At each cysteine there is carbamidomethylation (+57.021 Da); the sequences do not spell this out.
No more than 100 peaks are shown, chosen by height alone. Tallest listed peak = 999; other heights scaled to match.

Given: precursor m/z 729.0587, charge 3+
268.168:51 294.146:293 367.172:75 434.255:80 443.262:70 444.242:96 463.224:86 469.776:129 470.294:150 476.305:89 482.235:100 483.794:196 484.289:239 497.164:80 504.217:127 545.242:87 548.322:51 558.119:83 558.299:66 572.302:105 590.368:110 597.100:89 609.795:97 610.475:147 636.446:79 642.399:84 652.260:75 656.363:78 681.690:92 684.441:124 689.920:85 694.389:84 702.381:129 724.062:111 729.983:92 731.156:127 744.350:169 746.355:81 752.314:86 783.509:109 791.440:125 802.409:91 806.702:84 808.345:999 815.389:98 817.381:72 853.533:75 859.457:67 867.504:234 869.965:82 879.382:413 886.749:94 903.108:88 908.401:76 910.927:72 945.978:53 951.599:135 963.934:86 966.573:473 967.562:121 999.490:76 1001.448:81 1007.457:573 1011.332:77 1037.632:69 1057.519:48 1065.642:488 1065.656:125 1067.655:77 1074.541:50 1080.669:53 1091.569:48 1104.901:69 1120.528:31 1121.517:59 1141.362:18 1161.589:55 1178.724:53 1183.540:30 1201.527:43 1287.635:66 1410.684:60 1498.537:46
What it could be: {"NPAFKPVLVVIQAGDDNLM(+15.99)K": 0.90}
Mods: oxidation on M19
Molecular formula: C98H161N25O29S
Mass error: -3.2 ppm
Matched intensity: 44%
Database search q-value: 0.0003
Protein match: Monofunctional C1-tetrahydrofolate synthase, mitochondrial (Mthfd1l, Q3V3R1)
Location: 92-111
Precursor neutral mass: 2184.154 Da
Peak identities: 294.15 = y2, 808.35 = y7, 879.38 = y8, 1007.46 = y9, 504.22 = y9++, 1120.53 = y10, 558.30 = b5, 867.50 = b8, 434.26 = b8++, 966.57 = b9, 483.79 = b9++, 1065.64 = b10, 1178.72 = b11, 572.30 = y5-CH4SO, 744.35 = y7-CH4SO, 815.39 = y8-CH4SO, 869.97 = y16-NH3++

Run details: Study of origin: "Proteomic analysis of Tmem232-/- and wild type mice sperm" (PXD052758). Species sampled: Mus musculus. enzyme=trypsin. Data acquired on timsTOF Pro. Fragment m/z values are singly charged equivalents where a charge could be assigned, and as recorded otherwise.